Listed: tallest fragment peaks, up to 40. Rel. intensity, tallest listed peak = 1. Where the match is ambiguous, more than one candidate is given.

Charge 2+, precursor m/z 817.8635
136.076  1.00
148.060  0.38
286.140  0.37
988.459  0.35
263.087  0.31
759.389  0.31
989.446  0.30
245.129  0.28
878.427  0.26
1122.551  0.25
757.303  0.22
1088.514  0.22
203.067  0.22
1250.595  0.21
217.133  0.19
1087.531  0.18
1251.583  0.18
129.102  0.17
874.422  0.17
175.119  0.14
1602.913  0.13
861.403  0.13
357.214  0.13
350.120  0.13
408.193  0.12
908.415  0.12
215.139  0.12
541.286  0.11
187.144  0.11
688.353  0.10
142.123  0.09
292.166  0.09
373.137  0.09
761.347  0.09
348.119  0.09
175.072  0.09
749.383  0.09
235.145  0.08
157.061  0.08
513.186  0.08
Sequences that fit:
* LTYKNEEPFYSDE | near certain
Mods: none; Molecular formula: C74H103N15O27; Error: -1.4 ppm; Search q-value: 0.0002; Measured neutral mass: 1633.712 Da; Order not shown by the fragments: L1-T2, Y3-E6, P8-F9
Peaks accounted for:
imm(Y)	136.076
y1	148.060
a2	187.144
b2	215.139
y2	263.087
y3	350.120
int NEE	373.137
int PFY	408.193
y4	513.186
b6	749.383
y6	757.303
b7-NH3	861.403
b7	878.427
b9	1122.551
Likely interfering peptide: LGDVYVNDAFGTAHR/2 at m/z 817.90, with y1 175.119, b3 286.140, y5 541.286, y6 688.353, y7 759.389, y8 874.422, y9 988.459, y10 1087.531, y11 1250.595

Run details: Derived from Schistosoma mansoni. Sample conditions: material: esophageal fragment; time: adult, 45 days after mouse infection. Digestion was done with trypsin.